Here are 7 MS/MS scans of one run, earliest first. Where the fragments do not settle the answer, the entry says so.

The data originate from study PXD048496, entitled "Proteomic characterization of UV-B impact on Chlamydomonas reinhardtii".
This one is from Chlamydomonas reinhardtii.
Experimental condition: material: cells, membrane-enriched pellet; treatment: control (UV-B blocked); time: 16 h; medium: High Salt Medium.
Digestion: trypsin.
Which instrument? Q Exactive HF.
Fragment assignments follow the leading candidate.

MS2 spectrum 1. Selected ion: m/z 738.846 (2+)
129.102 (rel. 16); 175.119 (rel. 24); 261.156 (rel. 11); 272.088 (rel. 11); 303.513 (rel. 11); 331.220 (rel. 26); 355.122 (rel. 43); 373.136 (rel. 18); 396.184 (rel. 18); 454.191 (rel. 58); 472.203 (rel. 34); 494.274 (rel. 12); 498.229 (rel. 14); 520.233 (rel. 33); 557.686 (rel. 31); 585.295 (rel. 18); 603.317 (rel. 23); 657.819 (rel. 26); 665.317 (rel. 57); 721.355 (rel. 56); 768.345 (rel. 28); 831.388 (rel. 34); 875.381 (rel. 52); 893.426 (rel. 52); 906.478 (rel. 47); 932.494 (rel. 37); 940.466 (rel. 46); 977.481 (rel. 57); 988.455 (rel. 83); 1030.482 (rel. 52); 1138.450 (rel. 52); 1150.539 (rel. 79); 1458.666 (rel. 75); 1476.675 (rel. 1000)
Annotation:
- y1 +R, 175.119
- y2 +R, 331.220
- y11²⁺, 603.317
- b2 +[+27.9949]-NE, 272.088
- b3 +T, 373.136
- b4 +V, 472.203
- b5 +L, 585.295
- y8-NH3, 875.381
- y9-NH3, 988.455
- b3-H2O, 355.122
- b4-H2O, 454.191
Best candidate: [+27.9949]-NETVLASC[+57.0215]GADRR
Probability: 85%

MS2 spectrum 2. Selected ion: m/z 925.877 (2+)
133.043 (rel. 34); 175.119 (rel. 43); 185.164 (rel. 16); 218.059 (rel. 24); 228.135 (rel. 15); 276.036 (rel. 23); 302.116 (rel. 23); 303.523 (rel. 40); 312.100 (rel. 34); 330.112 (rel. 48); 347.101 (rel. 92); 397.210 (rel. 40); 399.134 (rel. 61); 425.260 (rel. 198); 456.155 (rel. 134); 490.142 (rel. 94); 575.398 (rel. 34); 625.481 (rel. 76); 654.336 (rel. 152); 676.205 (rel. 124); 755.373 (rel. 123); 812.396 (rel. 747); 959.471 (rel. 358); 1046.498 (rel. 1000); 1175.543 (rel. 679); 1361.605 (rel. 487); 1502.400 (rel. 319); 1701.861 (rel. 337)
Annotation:
- y1 +R, 175.119
- y3 +HI, 425.260
- y6 +GGD, 654.336
- y7 +T, 755.373
- y8 +G, 812.396
- y9 +F, 959.471
- y10 +S, 1046.498
- y11 +E, 1175.543
- y13 +GE, 1361.605
- b3 +C[+39.9949]SV, 330.112
- b4 +C[+57.0215], 490.142
- b6 +GE, 676.205
- b3-H2O, 312.100
- a3, 302.116
- int. C[+57.0215]G, 218.059
- int. C[+57.0215]GE, 347.101
- imm C(cam), 133.043
Best candidate: C[+39.9949]SVC[+57.0215]GEESFGTGGDHIR
Probability: 70%

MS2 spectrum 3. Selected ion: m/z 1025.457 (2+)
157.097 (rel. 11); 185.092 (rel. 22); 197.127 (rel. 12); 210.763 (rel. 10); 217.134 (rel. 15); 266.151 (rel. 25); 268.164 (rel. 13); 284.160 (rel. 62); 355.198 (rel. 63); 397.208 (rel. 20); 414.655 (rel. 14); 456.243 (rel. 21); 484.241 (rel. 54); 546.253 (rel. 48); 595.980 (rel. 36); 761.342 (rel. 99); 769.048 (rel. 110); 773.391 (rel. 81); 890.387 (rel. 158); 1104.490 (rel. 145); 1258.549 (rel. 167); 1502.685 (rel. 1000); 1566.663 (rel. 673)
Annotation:
- y6, 546.253
- y8 +SQ, 761.342
- y9 +E, 890.387
- y11 +DV, 1104.490
- y15, 1566.663
- b2 +SP, 185.092
- b3 +V, 284.160
- b4 +A, 355.198
- b5 +E, 484.241
- y13-CH4SO, 1258.549
- y15-CH4SO, 1502.685
- b3-H2O, 266.151
- a2, 157.097
- a5, 456.243
- int. PV, 197.127
- int. PVA, 268.164
- int. PVAE, 397.208
Best candidate: SPVAEPFAM[+15.9949]DVESQSSD[-18.0106]GAK
Probability: 25%
Close rivals: SPVAEPFAM[+15.9949]DVESQS[-18.0106]SDGAK (5%); SPVAEPFAM[+15.9949]DVESQSS[-18.0106]DGAK (5%)
Same sequence; the site is what is uncertain.

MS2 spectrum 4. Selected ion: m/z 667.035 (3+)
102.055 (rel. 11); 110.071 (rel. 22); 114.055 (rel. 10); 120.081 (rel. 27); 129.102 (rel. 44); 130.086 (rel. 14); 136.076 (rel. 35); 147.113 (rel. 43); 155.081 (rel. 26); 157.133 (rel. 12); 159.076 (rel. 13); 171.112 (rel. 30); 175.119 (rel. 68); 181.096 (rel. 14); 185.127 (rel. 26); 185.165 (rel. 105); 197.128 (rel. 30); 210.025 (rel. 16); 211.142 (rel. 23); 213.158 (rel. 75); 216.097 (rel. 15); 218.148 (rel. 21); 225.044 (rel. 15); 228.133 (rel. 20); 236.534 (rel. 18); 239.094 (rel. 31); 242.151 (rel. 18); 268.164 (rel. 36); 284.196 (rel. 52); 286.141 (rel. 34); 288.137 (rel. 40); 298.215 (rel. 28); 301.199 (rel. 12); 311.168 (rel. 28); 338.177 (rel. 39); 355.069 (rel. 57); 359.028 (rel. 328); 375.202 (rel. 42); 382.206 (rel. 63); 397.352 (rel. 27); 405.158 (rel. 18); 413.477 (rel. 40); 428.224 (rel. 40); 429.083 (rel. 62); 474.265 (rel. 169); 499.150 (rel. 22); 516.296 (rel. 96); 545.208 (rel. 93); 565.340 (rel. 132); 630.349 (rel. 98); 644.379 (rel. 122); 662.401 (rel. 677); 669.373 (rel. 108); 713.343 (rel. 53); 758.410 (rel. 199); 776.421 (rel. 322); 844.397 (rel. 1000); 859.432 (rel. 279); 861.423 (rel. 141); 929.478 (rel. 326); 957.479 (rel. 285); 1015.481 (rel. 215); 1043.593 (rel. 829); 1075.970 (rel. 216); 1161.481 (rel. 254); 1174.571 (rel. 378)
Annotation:
- y1 +R, 175.119
- y3 +AE, 375.202
- y4 +V, 474.265
- y6 +AV, 644.379
- y7 +N, 758.410
- y11, 1174.571
- b2 +LV, 213.158
- b3 +A, 284.196
- a2, 185.165
- imm E, 102.055
Best candidate: LVALLADKDEATNAVVAER selected as M+1
Probability: 80%

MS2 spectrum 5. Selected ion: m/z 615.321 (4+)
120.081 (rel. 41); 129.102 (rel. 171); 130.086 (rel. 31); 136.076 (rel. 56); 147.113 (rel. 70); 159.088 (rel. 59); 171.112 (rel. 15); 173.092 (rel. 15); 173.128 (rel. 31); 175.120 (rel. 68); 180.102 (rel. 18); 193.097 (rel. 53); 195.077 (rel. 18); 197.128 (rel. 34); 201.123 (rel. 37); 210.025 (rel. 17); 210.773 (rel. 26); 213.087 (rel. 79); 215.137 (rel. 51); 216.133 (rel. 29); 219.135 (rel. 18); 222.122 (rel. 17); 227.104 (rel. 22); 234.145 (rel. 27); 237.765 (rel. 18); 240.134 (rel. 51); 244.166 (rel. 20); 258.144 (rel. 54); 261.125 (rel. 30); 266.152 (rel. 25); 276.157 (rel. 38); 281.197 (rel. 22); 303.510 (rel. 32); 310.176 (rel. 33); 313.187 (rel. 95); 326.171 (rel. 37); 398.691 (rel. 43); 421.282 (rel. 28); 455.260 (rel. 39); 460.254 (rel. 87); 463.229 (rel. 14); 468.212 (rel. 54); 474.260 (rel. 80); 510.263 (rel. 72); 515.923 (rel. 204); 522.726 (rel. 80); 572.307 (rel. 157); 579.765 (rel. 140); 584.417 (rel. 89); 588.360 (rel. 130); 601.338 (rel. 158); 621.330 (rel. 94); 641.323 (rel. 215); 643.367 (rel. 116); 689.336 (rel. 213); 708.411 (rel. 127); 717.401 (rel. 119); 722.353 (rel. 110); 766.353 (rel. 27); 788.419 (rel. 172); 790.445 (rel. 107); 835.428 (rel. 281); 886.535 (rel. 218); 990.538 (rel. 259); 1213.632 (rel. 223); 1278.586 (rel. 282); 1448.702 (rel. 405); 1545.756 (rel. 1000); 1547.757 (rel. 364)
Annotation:
- y1 +K, 147.113
- y2 +E, 276.157
- y10, 1278.586
- y11²⁺ +V, 689.336
- y12 +A, 1448.702
- y13 +P, 1545.756
- y13³⁺, 515.923
- b2 +[+27.9949]-SP, 213.087
- b3 +L, 326.171
- b5 +KF, 601.338
- y1-H2O, 129.102
- y1-NH3, 130.086
- y2-H2O, 258.144
- b2-H2O, 195.077
- int. PSK, 313.187
- int. KFPS, 460.254
- imm F, 120.081
Best candidate: [+27.9949]-SPLKFPSKPAVSEEC[+57.0215]RDLIEK
Probability: 40%

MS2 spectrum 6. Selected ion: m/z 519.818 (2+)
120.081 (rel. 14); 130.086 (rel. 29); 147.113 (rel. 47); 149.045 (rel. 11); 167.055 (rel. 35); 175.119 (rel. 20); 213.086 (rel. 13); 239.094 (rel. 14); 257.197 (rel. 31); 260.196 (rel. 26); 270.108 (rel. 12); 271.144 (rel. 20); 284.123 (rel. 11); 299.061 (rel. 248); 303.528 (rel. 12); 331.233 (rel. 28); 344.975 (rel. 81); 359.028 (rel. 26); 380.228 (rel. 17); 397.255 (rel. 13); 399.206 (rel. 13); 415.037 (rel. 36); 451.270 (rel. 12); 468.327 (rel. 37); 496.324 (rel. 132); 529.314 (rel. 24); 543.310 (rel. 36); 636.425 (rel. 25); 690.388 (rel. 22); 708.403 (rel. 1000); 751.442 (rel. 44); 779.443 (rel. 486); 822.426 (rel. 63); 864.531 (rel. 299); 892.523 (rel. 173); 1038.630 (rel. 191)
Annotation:
- y1 +K, 147.113
- y2 +L, 260.196
- y3 +A, 331.233
- y5 +PD, 543.310
- b3 +[+27.9949]-RLV, 397.255
- b4 +V, 496.324
- b6 +PD, 708.403
- b7 +A, 779.443
- b8 +L, 892.523
- y1-NH3, 130.086
- b3-NH3, 380.228
- b6-H2O, 690.388
- a4, 468.327
- a7, 751.442
- a8, 864.531
- p, 1038.630
- int. PD, 213.086
- int. PDA, 284.123
Best candidate: [+27.9949]-RLVVPDALK
Probability: 80%

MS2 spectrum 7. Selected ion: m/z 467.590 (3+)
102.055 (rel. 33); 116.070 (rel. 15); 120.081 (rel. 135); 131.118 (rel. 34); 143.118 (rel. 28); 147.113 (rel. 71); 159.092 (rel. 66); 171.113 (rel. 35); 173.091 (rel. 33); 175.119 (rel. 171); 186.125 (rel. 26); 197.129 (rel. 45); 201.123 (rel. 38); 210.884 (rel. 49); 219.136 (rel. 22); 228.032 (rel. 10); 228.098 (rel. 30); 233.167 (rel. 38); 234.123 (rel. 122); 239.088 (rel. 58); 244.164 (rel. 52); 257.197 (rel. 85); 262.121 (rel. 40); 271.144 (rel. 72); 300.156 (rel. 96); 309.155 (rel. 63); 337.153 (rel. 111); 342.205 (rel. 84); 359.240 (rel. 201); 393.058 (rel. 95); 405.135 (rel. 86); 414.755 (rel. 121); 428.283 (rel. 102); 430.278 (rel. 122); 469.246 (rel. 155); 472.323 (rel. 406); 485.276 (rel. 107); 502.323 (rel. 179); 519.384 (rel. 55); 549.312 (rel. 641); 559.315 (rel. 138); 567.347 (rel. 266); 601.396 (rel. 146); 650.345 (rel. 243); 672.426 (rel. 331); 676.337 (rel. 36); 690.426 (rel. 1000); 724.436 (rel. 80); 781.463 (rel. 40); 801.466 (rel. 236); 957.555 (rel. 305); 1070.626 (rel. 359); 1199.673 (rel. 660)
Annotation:
- y1 +R, 175.119
- y3 +AI, 359.240
- y4 +A, 430.278
- y5 +E, 559.315
- y7²⁺ +RL, 414.755
- y8 +E, 957.555
- y9 +L, 1070.626
- y10 +E, 1199.673
- a1, 102.055
- a2, 173.091
Best candidate: EAELERLEAAIR selected as M+1
Probability: 99%